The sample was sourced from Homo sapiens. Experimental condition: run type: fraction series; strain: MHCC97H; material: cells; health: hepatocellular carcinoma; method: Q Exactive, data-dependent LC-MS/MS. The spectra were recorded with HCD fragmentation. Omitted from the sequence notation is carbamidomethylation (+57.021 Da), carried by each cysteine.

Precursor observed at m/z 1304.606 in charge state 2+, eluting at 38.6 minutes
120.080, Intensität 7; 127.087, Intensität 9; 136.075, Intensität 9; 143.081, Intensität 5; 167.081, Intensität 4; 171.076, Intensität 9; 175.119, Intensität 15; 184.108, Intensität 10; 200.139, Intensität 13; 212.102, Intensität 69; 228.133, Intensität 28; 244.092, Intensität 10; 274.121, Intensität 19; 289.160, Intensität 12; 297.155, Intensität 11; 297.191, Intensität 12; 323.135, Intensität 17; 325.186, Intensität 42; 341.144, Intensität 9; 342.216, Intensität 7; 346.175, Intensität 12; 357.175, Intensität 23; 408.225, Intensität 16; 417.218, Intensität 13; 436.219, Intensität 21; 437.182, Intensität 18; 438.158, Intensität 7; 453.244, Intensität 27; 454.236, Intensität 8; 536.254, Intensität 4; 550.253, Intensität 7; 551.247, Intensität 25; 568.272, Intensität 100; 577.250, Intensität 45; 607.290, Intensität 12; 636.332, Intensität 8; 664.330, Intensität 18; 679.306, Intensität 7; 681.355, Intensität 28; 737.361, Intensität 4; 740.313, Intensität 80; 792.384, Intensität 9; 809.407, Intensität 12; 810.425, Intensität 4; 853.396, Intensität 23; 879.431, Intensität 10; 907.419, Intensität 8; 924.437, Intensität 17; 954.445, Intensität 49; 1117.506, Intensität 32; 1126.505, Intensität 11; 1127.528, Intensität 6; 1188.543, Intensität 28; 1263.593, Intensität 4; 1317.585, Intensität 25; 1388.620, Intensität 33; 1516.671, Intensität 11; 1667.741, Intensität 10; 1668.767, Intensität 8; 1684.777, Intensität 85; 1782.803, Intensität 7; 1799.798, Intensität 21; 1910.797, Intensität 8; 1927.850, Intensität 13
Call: LNEPNIQDPAQAEAYTIYCQNR (very strong)
Formula: C111H170N32O39S
Matched intensity: 82%
Cleavages seen: 18 of 21
From protein: SUMO-conjugating enzyme UBC9 (UBE2I, P63279)
Species: Homo sapiens
Observed mass: 2607.197 Da
Marked peaks: 136.08 [imm(Y)]; 175.12 [y1]; 184.11 [internal PN-CO]; 200.14 [a2]; 212.10 [internal PN]; 228.13 [b2]; 244.09 [internal NE]; 289.16 [y2]; 297.16 [internal PAQ]; 323.14 [internal NEP-H2O]; 325.19 [internal PNI]; 341.14 [internal NEP]; 357.18 [b3]; 417.22 [y3]; 436.22 [b4-H2O]; 437.18 [internal IYC]; 453.24 [internal PNIQ]; 551.25 [b5-NH3]; 568.27 [b5]; 577.25 [y4]; 664.33 [b6-NH3]; 681.36 [b6]; 740.31 [y5]; 792.38 [b7-NH3]; 809.41 [b7]; 853.40 [y6]; 907.42 [b8-NH3]; 924.44 [b8]; 954.45 [y7]; 1117.51 [y8]; 1188.54 [y9]; 1317.59 [y10]; 1388.62 [y11]; 1516.67 [y12]; 1667.74 [y14-NH3]; 1684.78 [y14]; 1799.80 [y15]; 1927.85 [y16]